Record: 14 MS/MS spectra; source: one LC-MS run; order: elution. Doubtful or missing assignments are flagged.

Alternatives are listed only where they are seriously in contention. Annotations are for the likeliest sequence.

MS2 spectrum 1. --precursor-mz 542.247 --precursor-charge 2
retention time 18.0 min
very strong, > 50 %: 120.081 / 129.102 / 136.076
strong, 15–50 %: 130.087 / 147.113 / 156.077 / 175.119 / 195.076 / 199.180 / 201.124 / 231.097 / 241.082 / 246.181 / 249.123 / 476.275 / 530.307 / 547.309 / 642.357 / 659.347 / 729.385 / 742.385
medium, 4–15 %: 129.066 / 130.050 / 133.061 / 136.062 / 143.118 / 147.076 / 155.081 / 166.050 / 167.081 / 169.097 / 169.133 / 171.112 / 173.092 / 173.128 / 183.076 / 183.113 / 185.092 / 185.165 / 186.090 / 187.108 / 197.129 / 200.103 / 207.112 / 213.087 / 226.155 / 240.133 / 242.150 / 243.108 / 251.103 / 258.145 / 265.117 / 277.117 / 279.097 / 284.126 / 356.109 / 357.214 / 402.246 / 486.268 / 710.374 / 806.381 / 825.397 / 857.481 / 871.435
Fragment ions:
- y1-H2O, 129.10
- y1-NH3, 130.09
- imm. Y, 136.08
- y1, 147.11
- a2, 231.10
- b2-H2O, 241.08
- y2, 246.18
- b3-H2O, 356.11
- y3-H2O, 357.21
- y4, 476.28
- y5, 547.31
- y6, 710.37
- y7, 825.40
Call: EEDYATEVK
Estimated probability: 99%
Taxon: Mus musculus; Peptide ends: one end was not made by the enzyme; Residues whose order the peaks leave open: T6-E7

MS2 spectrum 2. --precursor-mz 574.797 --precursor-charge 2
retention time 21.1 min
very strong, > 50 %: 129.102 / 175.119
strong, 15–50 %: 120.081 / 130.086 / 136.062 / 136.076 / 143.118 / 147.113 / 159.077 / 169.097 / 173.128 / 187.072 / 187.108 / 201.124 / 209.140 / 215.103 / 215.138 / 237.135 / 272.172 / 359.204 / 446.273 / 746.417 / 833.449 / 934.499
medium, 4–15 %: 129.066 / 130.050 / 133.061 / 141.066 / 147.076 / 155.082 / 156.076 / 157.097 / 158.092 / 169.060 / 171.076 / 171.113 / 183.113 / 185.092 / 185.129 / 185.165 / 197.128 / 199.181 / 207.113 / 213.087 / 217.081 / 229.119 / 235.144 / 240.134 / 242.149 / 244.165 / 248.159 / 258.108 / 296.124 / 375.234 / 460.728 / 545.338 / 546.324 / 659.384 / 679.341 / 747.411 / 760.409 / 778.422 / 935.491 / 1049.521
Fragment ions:
- y1-NH3, 158.09
- y1, 175.12
- a2, 187.11
- b2, 215.10
- y3, 375.23
- y4, 446.27
- y5, 545.34
- y6, 659.38
- y7, 746.42
- y8, 833.45
- y9, 934.50
- y10, 1049.52
Call: VDTSSNVASIR
Estimated probability: 99%
Taxon: Mus musculus; Peptide ends: one end was not made by the enzyme; Residues whose order the peaks leave open: S9-I10

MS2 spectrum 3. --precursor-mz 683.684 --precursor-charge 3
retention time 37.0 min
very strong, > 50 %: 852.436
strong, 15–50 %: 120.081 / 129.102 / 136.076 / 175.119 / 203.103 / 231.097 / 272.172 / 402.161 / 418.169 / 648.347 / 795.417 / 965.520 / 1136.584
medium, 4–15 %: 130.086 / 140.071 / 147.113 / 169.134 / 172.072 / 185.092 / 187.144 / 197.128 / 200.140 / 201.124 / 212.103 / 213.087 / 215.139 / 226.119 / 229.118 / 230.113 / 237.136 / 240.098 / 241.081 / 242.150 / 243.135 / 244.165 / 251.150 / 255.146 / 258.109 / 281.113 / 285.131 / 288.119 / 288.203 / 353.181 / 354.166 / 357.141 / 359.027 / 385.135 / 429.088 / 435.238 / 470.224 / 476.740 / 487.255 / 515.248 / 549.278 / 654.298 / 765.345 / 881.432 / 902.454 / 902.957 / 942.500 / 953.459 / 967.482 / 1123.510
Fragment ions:
- imm. F, 120.08
- a2, 230.11
- b2-H2O, 240.10
- b2-NH3, 241.08
- b2, 258.11
- y2, 281.11
- b3-H2O, 353.18
- b3-NH3, 354.17
- y3, 418.17
- b8-H2O 2+, 476.74
- y5, 654.30
- y6-NH3, 765.35
- y7, 881.43
- b8-NH3, 953.46
Call: QEILENKDVVVQHVHFD
Estimated probability: 85%
Taxon: Mus musculus; Peptide ends: one end was not made by the enzyme; Residues whose order the peaks leave open: Q1-E2, I3-V10, V11-Q12, H13-V14, F16-D17

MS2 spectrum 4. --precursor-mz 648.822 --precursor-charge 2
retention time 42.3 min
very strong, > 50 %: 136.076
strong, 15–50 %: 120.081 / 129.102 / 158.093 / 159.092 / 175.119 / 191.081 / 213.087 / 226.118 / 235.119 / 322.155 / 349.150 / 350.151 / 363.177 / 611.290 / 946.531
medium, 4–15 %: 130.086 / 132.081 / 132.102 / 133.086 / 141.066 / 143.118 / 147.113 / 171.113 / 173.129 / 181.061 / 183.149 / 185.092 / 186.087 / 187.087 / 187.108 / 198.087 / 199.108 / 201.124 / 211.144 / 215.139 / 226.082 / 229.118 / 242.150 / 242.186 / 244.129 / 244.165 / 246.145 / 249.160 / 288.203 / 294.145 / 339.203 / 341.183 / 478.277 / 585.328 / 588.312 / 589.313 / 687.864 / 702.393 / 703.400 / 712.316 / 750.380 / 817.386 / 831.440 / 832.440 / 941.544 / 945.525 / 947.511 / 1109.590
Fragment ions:
- y1, 132.10
- imm. Y, 136.08
- imm. W, 159.09
- y2-NH3, 229.12
- y2, 246.15
- a2, 322.16
- int(QPI), 339.20
- b2, 350.15
- int(PHQ), 363.18
- y5, 585.33
- b5, 712.32
- y7-H2O, 832.44
- y8, 947.51
Call: YWPHQPIENL
Estimated probability: 40%

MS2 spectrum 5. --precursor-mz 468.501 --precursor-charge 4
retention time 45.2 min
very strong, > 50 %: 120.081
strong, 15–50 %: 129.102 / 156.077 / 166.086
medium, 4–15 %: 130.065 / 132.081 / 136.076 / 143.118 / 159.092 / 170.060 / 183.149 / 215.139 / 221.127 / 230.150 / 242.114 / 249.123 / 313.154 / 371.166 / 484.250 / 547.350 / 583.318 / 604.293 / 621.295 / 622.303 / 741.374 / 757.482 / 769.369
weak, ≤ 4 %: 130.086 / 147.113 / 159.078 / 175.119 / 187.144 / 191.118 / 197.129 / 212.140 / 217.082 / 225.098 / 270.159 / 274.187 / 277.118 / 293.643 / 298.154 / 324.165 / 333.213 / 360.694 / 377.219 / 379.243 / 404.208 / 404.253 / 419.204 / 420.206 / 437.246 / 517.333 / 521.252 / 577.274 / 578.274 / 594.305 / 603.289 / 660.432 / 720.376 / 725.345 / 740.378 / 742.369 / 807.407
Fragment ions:
- imm. F, 120.08
- y1, 156.08
- a2, 187.14
- b2-H2O, 197.13
- b2, 215.14
- int(SHV), 324.17
- y6 2+, 360.69
- y3, 371.17
- int(TKF), 377.22
- y7 2+, 404.21
- y4, 484.25
- y5, 583.32
- y6, 720.38
- y7, 807.41
Call: ITKFENAFLSHVISQH
Estimated probability: 90%
Taxon: Mus musculus; Peptide ends: one end was not made by the enzyme; Residues whose order the peaks leave open: I1-T2, K3-L9, S14-Q15

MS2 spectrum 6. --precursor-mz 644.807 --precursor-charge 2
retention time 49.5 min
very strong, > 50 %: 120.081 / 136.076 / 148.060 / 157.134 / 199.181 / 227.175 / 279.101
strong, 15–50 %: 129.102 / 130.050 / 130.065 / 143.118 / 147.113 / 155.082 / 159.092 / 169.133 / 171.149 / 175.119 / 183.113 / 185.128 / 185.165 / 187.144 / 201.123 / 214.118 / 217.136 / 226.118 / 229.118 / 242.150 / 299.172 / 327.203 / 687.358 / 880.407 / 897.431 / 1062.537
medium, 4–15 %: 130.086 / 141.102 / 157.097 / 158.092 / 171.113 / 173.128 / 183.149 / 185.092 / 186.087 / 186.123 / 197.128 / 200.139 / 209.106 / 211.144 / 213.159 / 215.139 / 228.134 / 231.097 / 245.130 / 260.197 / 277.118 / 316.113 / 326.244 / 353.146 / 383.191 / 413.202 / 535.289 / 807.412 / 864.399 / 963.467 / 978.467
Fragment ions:
- y1-H2O, 130.05
- a2, 143.12
- y1, 148.06
- b2, 171.11
- y2, 279.10
- int(NAL), 299.17
- int(PSEV), 413.20
- b9-NH3, 880.41
- b9, 897.43
Call: IGPSEVENALME
Estimated probability: 75%

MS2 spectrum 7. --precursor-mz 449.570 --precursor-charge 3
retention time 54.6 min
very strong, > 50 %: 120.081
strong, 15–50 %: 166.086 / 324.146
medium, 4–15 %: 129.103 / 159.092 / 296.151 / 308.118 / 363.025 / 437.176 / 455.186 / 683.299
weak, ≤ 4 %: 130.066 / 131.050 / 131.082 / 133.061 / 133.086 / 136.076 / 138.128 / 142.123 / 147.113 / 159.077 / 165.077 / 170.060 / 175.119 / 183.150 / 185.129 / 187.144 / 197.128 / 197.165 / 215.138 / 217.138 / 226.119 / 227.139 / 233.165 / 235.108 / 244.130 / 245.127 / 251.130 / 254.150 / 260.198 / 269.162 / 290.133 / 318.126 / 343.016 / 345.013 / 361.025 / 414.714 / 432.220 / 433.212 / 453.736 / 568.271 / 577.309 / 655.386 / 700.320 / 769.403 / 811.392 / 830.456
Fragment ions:
- imm. F, 120.08
- int(TG-CO), 131.08
- int(TG), 159.08
- imm. W, 159.09
- y1, 166.09
- int(LT-CO), 187.14
- int(LT-H2O), 197.13
- int(LT), 215.14
- int(DK), 244.13
- int(WM-CO), 290.13
- a2, 296.15
- int(WM), 318.13
- b2, 324.15
- b3-H2O, 437.18
- b7-H2O 2+, 453.74
- b3, 455.19
- b4, 568.27
- b5, 683.30
- b6, 811.39
Call: HWMLDKLTGVF
Estimated probability: 99%
Peptide ends: one end was not made by the enzyme; Residues whose order the peaks leave open: H1-W2, L7-V10

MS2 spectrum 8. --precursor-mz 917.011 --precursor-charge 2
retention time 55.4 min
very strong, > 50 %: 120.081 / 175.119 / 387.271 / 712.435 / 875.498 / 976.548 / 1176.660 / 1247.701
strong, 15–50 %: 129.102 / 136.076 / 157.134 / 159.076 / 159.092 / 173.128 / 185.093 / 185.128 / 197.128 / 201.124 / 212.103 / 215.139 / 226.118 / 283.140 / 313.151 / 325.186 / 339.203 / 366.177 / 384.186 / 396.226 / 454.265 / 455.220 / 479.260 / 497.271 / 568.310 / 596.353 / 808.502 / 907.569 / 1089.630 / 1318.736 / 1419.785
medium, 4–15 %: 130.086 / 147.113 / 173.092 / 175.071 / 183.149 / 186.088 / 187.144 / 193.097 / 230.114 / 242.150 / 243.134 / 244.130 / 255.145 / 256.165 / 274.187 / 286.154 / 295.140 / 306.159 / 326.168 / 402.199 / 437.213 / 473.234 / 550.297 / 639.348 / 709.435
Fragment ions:
- imm. Y, 136.08
- a2, 157.13
- int(GT), 159.08
- int(TA), 173.09
- int(SL-CO), 173.13
- y1, 175.12
- b2, 185.13
- int(LT-CO), 187.14
- int(LT-H2O), 197.13
- int(SL), 201.12
- int(AGT-H2O), 212.10
- int(LT), 215.14
- int(TAA-H2O), 226.12
- int(AGT), 230.11
- int(LAG), 242.15
- int(TAA), 244.13
- b3, 256.17
- y2, 274.19
- int(PLD), 326.17
- y3, 387.27
- b5-H2O, 396.23
- b6-H2O, 497.27
- b7-H2O, 568.31
- b8-H2O, 639.35
- y6, 712.44
- y7, 875.50
- y8, 976.55
- y9, 1089.63
- y10, 1176.66
- y11, 1247.70
- y12, 1318.74
- y13, 1419.79
Call: ALAGTTAASLTYPLDLVR
Estimated probability: 99%
Taxon: Mus musculus; Peptide ends: one end was not made by the enzyme; Residues whose order the peaks leave open: A1-L2, G4-T5, P13-D15

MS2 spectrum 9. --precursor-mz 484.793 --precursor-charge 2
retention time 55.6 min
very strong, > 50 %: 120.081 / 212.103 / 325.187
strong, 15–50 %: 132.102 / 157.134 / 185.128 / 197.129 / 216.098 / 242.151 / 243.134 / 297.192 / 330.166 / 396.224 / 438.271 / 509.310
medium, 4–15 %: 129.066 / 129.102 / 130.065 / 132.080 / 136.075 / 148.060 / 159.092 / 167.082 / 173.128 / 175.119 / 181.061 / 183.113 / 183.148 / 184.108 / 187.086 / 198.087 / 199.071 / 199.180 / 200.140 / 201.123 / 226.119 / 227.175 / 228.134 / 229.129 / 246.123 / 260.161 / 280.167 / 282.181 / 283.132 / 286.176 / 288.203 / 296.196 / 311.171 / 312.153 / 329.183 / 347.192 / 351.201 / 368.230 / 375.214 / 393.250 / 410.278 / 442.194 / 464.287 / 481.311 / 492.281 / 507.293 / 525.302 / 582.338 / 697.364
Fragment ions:
- y1, 132.10
- a2, 157.13
- b2, 185.13
- y2-H2O, 242.15
- y2-NH3, 243.13
- y2, 260.16
- b3, 282.18
- int(PNI), 325.19
- y3-H2O, 329.18
- y3-NH3, 330.17
- y3, 347.19
- a4, 368.23
- b4, 396.22
- int(PNIL), 438.27
- a5, 481.31
- b5-NH3, 492.28
- b5, 509.31
- int(PNILS), 525.30
Call: LAPNILSQL
Estimated probability: 99%
Taxon: Mus musculus; Peptide ends: one end was not made by the enzyme; Residues whose order the peaks leave open: L1-A2

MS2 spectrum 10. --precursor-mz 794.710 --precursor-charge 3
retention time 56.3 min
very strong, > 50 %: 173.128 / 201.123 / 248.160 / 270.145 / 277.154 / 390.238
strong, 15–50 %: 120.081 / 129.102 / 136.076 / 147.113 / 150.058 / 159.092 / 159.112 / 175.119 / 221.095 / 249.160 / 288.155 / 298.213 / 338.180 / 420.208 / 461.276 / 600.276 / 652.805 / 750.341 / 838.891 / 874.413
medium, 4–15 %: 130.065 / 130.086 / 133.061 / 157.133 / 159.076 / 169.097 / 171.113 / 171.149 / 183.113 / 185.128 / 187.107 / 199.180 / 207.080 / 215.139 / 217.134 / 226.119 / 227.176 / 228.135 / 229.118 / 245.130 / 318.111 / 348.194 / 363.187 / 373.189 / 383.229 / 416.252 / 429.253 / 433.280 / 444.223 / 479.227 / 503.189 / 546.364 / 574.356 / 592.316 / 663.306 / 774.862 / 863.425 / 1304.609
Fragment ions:
- imm. F, 120.08
- y1, 150.06
- a2, 173.13
- b2-H2O, 183.11
- b2, 201.12
- y2, 207.08
- y3-H2O, 318.11
- b3, 338.18
- int(PFQ), 373.19
- int(PFQA), 444.22
- b5, 600.28
- b11 2+, 652.81
- b13 2+, 774.86
- b14 2+, 838.89
- b15 2+, 874.41
- b11, 1304.61
Call: SLHFDPQDHNLPFQAISVEGM
Estimated probability: 90%
Taxon: Mus musculus; Peptide ends: one end was not made by the enzyme; Residues whose order the peaks leave open: S1-L2, F4-D5, P6-L11, P12-F13, I16-E19

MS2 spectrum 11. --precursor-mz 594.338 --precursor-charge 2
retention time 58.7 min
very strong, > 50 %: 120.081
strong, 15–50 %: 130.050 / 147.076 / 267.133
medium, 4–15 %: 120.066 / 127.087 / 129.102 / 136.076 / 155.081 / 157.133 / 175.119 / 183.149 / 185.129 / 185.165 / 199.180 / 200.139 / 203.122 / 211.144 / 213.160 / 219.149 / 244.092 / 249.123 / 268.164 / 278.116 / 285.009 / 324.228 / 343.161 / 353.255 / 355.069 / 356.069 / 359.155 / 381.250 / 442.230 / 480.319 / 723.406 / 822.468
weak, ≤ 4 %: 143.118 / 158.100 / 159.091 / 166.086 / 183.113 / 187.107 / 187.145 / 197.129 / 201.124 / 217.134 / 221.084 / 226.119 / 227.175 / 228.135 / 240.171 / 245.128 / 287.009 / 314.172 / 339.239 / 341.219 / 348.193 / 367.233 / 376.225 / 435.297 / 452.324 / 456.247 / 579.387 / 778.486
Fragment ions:
- y1, 120.07
- imm. F, 120.08
- a2, 127.09
- b2, 155.08
- int(PL-CO), 183.15
- int(LV-CO), 185.17
- int(LL-CO), 199.18
- int(VQ-CO), 200.14
- int(PL), 211.14
- int(LV), 213.16
- int(LL), 227.18
- int(VQ), 228.14
- a3, 240.17
- int(QD), 244.09
- y2-H2O, 249.12
- y2, 267.13
- b3, 268.16
- int(DVV), 314.17
- int(PLL), 324.23
- int(LVQ), 341.22
- int(VQD), 343.16
- y3-H2O, 348.19
- a4, 353.26
- b4, 381.25
- int(VQDV), 442.23
- a5, 452.32
- int(LVQD), 456.25
- b5, 480.32
- b7, 723.41
- b8, 822.47
Call: GPLLVQDVVFT
Estimated probability: 99%
Peptide ends: one end was not made by the enzyme; Residues whose order the peaks leave open: G1-P2, Q6-D7

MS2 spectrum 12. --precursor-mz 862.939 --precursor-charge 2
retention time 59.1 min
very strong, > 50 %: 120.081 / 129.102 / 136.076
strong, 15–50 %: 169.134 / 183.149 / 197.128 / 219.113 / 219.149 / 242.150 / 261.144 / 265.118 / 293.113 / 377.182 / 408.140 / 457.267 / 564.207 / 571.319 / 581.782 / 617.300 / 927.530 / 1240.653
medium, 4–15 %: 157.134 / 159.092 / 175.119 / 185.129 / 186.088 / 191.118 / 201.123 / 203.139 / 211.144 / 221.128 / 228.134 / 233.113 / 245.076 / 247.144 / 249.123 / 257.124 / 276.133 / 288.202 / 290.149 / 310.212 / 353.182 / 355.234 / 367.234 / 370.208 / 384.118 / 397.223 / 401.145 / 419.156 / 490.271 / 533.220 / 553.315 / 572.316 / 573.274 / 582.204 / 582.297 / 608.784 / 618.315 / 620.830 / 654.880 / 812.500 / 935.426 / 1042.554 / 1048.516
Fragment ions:
- imm. F, 120.08
- y2-H2O, 185.13
- y2, 203.14
- a2, 219.15
- b2, 247.14
- int(NAA), 257.12
- int(AAF), 290.15
- int(LNAA), 370.21
- b10 2+, 581.78
- b11-NH3 2+, 608.78
- b11 2+, 617.30
- b8, 935.43
- b9, 1048.52
Call: VFQDKDAMLNAAFALA
Estimated probability: 85%
Taxon: Mus musculus; Peptide ends: one end was not made by the enzyme; Residues whose order the peaks leave open: V1-F2, Q3-M8, A12-A14, L15-A16

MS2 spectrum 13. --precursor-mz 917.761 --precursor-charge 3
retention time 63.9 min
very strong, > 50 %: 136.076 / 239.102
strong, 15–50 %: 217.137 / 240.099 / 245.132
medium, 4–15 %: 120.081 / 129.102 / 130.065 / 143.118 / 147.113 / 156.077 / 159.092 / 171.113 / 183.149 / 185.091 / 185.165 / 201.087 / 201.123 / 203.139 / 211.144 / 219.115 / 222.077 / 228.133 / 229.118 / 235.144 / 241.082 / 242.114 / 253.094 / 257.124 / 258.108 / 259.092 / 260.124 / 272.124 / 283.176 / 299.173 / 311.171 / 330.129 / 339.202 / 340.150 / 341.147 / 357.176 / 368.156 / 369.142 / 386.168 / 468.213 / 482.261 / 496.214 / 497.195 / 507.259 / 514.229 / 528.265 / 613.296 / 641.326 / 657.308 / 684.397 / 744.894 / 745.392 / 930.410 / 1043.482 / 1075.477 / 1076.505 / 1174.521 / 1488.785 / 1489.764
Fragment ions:
- imm. Y, 136.08
- a2, 143.12
- b2, 171.11
- y2, 239.10
- int(VQA), 299.17
- int(AEE), 330.13
- int(EVQ), 357.18
- int(QQE-H2O), 368.16
- int(QQE), 386.17
- b5, 528.27
- b6, 657.31
- b9, 930.41
- b10, 1043.48
- b11, 1174.52
Call: VAEDLESEGLMAEEVQAVQQQEVYG
Estimated probability: 90%
Taxon: Mus musculus; Peptide ends: one end was not made by the enzyme; Residues whose order the peaks leave open: V1-A2, E3-L5, S7-G9, A12-V23, Y24-G25

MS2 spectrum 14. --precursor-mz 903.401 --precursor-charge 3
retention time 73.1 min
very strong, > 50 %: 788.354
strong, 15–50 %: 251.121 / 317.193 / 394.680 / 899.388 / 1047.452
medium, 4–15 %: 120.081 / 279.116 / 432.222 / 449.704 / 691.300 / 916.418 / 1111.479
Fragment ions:
- y7 2+, 394.68
- y6, 691.30
- b7, 788.35
- b8-H2O, 899.39
Call: ELSESNQEELGSQVMAEGPGESQDR picked at isotope +2
Estimated probability: 60%

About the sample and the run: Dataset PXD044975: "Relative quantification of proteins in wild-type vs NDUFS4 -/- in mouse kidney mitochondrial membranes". Source organism: Mus musculus. The sample: material: kidney mitochondrial membranes; genotype: wild type; health: healthy; time: age 4-5 weeks. The proteins underwent trypsin digestion. The fragmentation method was HCD, and the measurements were made on Q Exactive HF.